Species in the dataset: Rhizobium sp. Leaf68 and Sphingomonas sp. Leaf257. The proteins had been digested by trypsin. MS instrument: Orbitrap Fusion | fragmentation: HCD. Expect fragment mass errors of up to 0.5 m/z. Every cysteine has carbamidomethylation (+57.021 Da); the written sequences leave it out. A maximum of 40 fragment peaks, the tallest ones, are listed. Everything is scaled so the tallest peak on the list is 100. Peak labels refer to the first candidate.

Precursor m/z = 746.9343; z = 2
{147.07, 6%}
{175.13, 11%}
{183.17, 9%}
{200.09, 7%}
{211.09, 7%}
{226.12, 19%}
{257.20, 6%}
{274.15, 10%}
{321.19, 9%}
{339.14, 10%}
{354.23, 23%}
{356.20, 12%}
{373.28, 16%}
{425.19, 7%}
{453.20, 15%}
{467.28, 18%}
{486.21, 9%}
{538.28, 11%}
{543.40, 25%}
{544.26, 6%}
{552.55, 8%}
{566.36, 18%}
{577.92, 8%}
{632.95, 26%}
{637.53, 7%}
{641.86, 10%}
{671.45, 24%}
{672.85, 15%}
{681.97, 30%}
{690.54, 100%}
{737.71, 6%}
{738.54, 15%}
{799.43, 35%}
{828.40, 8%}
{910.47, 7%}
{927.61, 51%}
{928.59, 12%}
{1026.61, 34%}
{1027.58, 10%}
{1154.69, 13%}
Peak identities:
175.13: y1
183.17: a2
211.09: b2
257.20: y2-NH3
274.15: y2
321.19: b3-H2O
339.14: b3
356.20: y3-NH3
373.28: y3
467.28: b4
486.21: y4
538.28: a5
543.40: y5
544.26: y5 iso1
566.36: b5
577.92: y10++
641.86: y11++
671.45: y6
690.54: y12++
799.43: y7
910.47: y8-NH3
927.61: y8
928.59: y8 iso1
1026.61: y9
1027.58: y9 iso1
1154.69: y10
Top candidate: LPQQVQQQGLVVR (confidence 0.99)
Modified residues: none | Theoretical neutral mass: 1491.8522 Da | Share of listed intensity explained: 72% | Backbone bonds with an ion: 12 of 12 | Measured neutral mass: 1491.854 Da | Order taken from the database: none